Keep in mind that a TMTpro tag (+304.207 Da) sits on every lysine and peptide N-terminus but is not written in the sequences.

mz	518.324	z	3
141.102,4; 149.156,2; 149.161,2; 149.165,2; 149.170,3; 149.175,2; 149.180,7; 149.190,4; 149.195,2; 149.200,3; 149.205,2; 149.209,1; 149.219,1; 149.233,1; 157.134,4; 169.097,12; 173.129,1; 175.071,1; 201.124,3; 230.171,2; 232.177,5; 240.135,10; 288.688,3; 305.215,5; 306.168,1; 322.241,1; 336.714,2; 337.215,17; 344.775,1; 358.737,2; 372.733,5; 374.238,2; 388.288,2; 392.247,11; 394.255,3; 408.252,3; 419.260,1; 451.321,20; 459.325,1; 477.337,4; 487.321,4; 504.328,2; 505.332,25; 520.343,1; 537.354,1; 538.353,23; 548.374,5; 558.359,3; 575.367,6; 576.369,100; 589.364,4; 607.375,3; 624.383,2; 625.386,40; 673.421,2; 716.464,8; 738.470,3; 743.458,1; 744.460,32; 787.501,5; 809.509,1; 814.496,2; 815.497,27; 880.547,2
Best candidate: SLAPAAISSK
Est. probability: 99%
Close rivals: none in contention
Explained intensity: 77%; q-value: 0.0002; Protein: Protein bassoon (Bsn, O88737); Organism: Mus musculus; Observed mass: 1551.950 Da; Order not shown by the fragments: none
Assignments: 141.102 internal AP-CO; 169.097 internal AP; 173.129 internal IS-CO; 175.071 internal SS; 201.124 internal IS; 240.135 internal APA; 305.215 cleaved tag; 392.247 b1; 451.321 y1; 477.337 a2; 487.321 b2-H2O; 505.332 b2; 520.343 y2-H2O; 538.353 y2; 548.374 a3; 558.359 b3-H2O; 576.369 b3; 607.375 y3-H2O; 625.386 y3; 673.421 b4; 716.464 a5; 738.470 y4; 744.460 b5; 787.501 a6; 809.509 y5; 815.497 b6; 880.547 y6

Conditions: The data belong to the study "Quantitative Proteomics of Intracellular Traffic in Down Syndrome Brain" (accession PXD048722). Material from Mus musculus was analysed. Cortex synaptic (Triton-insoluble) fraction; urea/thiourea extraction, barocycler trypsin digestion, TMTpro 16plex labelling, high-pH reversed-phase fractionation with concatenation; nanoLC C18 on Orbitrap Eclipse with FAIMS (CV -45/-60/-75), HCD MS2. Sample conditions: strain: Ts65Dn x B6C3F1 offspring; material: cerebral cortex synaptic fraction; extract: Triton-insoluble synaptic fraction. Digestion enzyme: trypsin.